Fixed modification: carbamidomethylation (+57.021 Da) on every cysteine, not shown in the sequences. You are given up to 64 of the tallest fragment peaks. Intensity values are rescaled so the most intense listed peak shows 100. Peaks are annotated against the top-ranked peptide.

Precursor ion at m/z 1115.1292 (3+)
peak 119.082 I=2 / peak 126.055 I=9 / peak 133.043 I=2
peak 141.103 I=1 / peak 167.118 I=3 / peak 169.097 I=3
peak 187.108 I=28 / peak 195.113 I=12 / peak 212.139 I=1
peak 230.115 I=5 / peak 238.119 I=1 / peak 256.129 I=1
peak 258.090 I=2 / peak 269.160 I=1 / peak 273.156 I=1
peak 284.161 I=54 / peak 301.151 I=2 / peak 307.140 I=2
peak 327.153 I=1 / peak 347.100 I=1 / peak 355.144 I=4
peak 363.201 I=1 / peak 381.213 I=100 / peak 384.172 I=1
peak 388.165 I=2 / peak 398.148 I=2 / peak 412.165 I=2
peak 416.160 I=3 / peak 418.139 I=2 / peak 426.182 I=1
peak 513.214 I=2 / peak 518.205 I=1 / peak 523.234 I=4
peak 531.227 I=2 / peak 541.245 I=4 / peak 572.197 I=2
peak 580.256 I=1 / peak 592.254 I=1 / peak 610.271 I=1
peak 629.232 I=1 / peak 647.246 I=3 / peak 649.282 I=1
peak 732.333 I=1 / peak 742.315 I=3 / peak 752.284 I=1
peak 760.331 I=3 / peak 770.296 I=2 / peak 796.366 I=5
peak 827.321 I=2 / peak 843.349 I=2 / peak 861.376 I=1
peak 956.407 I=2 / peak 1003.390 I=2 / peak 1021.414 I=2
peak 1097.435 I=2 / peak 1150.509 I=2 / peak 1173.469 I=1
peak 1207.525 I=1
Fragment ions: y4 (381.213); y3 (284.161); y2 (187.108); int. PP (195.113); b2 (230.115); y8 (796.366); y5 (541.245); int. PPC (355.144); int. PPCPA (523.234); int. PP-CO (167.118); b7 (760.331); b7-H2O (742.315); y2-H2O (169.097); int. CPAS (416.160); b6 (647.246); b3 (301.151); int. CGPP (412.165); immonium C(cam) (133.043); b9 (1021.414); int. AGCE (418.139); b9-H2O (1003.390); int. PCPAS (513.214); int. CP (258.090); b19^2+ (1097.435); y11 (1150.509); int. SHY (388.165); b8 (861.376); int. GCE (347.100); b5 (518.205); int. PAS (256.129); int. PAS-H2O (238.119); b6-H2O (629.232); y4-H2O (363.201); y6-H2O (610.271); a7 (732.333); int. PCPA (426.182); y12 (1207.525); a3 (273.156)
Possible identities:
* TQAGCEITCPDNSHYELCGPPCPASCPPPA (prob. 99%)
Explained intensity: 88%; Protein match: Mucin-2 (Fcgbp, E9Q9C6); Position in protein: 1522-1551; Termini: one end was not made by the enzyme

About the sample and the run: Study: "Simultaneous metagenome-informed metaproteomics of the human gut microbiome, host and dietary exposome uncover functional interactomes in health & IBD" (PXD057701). The study covers Homo sapiens and Mus musculus. Protease used: trypsin. Ion dissociation was performed by HCD.